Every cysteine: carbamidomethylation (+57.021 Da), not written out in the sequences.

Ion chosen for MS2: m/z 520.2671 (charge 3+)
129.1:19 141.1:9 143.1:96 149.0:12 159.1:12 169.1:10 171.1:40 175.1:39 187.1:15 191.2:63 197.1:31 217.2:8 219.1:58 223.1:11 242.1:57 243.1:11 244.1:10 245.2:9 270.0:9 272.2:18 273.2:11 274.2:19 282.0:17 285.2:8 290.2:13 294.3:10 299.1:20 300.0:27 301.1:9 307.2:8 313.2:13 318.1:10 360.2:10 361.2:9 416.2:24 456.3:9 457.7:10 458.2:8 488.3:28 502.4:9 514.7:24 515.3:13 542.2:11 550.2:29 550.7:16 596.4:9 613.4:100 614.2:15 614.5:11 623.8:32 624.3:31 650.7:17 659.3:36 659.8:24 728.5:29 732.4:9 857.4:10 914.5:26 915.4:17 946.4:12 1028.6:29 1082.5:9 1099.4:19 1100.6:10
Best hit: AAVAFANGEDPNKVR (prob. 0.99)
PTMs: none
Elemental formula: C67H107N21O22
Mass error: -6.7 ppm
Explained intensity: 45%
Backbone bonds with an ion: 11 of 14
Observed mass: 1557.779 Da
Order not shown by the fragments: P11-K13
Ions assigned: 143.1 (b2), 175.1 (y1), 242.1 (b3), 274.2 (y2), 285.2 (a4), 307.2 (y5++), 313.2 (b4), 416.2 (b9++ or y11+++), 457.7 (y8++), 550.2 (y10++), 596.4 (y5-NH3), 613.4 (y5), 623.8 (y11++), 659.3 (y12++), 728.5 (y6), 857.4 (y7), 914.5 (y8), 915.4 (y8 iso1), 946.4 (b10), 1028.6 (y9), 1082.5 (y10-NH3)

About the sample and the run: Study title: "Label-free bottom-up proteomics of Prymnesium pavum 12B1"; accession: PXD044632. This one is from Prymnesium parvum. Sample conditions: strain: 12B1; material: lyophilized cell pellet; extract: tryptic peptides (urea/SDS lysate). Digestion protease: trypsin. Fragmentation: HCD; instrument: Orbitrap Fusion. Low-resolution MS/MS; allow 0.5 m/z on fragment masses.